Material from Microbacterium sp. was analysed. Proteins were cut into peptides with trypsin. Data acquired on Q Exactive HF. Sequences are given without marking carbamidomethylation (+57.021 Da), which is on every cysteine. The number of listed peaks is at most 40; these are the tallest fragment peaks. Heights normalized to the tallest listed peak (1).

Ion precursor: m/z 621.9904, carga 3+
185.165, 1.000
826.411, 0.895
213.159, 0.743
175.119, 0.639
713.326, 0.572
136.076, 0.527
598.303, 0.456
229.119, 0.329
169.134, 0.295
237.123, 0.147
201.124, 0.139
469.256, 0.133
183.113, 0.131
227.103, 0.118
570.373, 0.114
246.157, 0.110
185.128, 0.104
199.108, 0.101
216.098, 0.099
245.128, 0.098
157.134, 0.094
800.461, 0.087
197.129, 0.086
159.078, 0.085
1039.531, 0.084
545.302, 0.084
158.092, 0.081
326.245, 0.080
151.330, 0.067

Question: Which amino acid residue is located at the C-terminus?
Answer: It is arginine (R).

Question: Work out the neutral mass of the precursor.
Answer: M = (m/z − 1.00728) × 3 = 1862.949 Da.

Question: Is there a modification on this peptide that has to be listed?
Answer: Nope.

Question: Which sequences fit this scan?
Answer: {"LVLAANENNVLDEFFR": "99%"}

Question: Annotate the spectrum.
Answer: LA-CO internal (157.134), y1-NH3 (158.092), y1 (175.119), LA internal (185.128), a2 (185.165), LD-CO internal (201.124), b2 (213.159), LD internal (229.119), b3 (326.245), y3 (469.256), y4 (598.303), y5 (713.326), y6 (826.411), y8 (1039.531)

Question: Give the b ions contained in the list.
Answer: b2 and b3.